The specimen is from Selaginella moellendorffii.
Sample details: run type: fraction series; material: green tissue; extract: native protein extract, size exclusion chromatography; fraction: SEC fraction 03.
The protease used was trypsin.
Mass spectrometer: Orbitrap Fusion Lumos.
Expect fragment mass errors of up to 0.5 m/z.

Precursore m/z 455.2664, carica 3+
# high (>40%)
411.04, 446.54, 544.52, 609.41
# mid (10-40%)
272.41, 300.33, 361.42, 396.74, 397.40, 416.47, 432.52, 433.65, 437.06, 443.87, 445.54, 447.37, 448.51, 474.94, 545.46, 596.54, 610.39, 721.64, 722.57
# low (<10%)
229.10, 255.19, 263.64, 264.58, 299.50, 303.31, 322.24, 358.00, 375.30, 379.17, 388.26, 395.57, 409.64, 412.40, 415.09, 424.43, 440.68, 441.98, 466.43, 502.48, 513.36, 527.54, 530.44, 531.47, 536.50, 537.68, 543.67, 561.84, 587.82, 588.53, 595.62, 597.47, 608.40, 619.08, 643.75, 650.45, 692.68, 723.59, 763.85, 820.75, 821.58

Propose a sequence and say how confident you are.
KFFLNAVQLQR
Probability correct: 99%

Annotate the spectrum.
y2	303.31
y6++	358.00
b6++	361.42
b7++	411.04
y7++	415.09
y3	416.47
b8++	474.94
b9++	531.47
b4	536.50
y4	544.52
y4 isotope	545.46
b10++	595.62
b5	650.45
b6	721.64
b6 isotope	722.57
b7	820.75

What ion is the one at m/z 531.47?
m/z 531.47 is assigned as b9++, that is, the first 9 residues (KFFLNAVQL), charge 2+.

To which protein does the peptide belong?
Tripeptidyl-peptidase 2 (SELMODRAFT_144433, D8R7G9), residues 718 to 728.

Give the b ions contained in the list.
b4, b5, b6, b7, b8, b9 and b10.